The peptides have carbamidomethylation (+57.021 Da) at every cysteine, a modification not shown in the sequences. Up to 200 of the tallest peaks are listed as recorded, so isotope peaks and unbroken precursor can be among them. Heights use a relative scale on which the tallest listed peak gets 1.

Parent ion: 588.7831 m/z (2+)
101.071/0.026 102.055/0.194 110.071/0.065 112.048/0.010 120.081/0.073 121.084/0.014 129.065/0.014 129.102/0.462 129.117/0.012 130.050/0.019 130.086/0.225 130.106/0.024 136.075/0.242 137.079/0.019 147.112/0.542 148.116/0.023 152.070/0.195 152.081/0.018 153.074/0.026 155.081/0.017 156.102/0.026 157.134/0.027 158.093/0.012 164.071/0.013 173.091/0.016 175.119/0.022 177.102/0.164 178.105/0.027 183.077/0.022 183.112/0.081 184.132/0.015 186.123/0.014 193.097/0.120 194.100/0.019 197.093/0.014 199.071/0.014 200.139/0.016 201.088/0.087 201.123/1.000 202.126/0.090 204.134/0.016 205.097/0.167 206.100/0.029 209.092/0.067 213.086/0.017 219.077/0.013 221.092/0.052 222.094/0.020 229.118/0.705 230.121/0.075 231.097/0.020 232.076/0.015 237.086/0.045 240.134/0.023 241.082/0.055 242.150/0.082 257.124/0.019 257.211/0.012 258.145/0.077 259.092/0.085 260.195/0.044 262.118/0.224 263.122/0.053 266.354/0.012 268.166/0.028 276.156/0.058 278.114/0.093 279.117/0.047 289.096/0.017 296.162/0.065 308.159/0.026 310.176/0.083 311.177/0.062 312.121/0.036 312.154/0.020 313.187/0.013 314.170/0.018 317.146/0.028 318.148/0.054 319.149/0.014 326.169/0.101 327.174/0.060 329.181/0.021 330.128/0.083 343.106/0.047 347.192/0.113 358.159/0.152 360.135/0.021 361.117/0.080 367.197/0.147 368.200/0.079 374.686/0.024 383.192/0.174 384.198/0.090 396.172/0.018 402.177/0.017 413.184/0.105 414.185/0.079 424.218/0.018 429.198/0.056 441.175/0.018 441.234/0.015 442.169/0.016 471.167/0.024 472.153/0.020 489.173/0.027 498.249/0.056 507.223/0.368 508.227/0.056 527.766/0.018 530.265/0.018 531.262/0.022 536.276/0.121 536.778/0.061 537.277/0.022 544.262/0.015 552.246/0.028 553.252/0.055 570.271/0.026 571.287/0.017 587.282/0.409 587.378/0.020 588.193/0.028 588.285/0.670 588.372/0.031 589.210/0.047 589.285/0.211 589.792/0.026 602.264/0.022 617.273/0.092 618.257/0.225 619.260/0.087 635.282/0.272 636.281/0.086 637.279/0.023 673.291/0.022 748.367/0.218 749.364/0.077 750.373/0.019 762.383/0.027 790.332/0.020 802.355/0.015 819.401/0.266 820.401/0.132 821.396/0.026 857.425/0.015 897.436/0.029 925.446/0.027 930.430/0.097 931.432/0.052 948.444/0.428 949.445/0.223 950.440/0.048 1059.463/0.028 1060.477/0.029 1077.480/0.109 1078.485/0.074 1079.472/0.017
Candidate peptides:
1. VEEAIQCAEK: confident, 99%
Modified residues: only the fixed ones
Precursor mass error: +2.0 ppm
Matched intensity: 57%
Bond coverage: 9 of 9
Source protein: Enoyl-CoA hydratase, mitochondrial (ECHS1, P30084)
Order taken from the database: none
Labelled peaks:
* 101.07 = imm Q
* 102.06 = imm E
* 129.10 = y1-18
* 130.09 = y1-17
* 147.11 = y1
* 148.12 = y1 M+1
* 173.09 = internal EA-28
* 183.08 = internal EA-18
* 201.09 = internal EA
* 201.12 = a2
* 202.13 = a2 M+1
* 229.12 = b2
* 230.12 = b2 M+1
* 231.10 = internal EE-28
* 232.08 = internal CA
* 241.08 = internal EE-18
* 242.15 = internal IQ
* 258.15 = y2-18
* 259.09 = internal EE
* 276.16 = y2
* 289.10 = internal QC
* 296.16 = internal EAI-18
* 312.12 = internal EEA-18
* 313.19 = internal AIQ
* 314.17 = internal EAI
* 318.15 = y5^2
* 329.18 = y3-18
* 330.13 = internal EEA
* 343.11 = internal CAE-18
* 347.19 = y3
* 358.16 = b3
* 360.14 = internal QCA
* 361.12 = internal CAE
* 374.69 = y6^2
* 402.18 = internal IQC
* 429.20 = b4
* 489.17 = internal QCAE
* 507.22 = y4
* 508.23 = y4 M+1
* 617.27 = y5-18
* 618.26 = y5-17
* 619.26 = y5-17 M+1
* 635.28 = y5
* 636.28 = y5 M+1
* 637.28 = y5 M+2
* 748.37 = y6
* 749.36 = y6 M+1
* 750.37 = y6 M+2
* 819.40 = y7
* 820.40 = y7 M+1
* 930.43 = y8-18
* 931.43 = y8-18 M+1
* 948.44 = y8
* 949.45 = y8 M+1
* 950.44 = y8 M+2
* 1077.48 = y9
* 1078.49 = y9 M+1

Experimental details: Sample origin: Homo sapiens. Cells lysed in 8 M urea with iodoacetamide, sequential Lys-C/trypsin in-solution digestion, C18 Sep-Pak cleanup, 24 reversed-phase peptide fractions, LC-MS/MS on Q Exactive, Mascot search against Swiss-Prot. Conditions of this sample: run type: fraction series; strain: MHCC97H; material: cells; health: hepatocellular carcinoma; method: Q Exactive, data-dependent LC-MS/MS. Fragmented using HCD.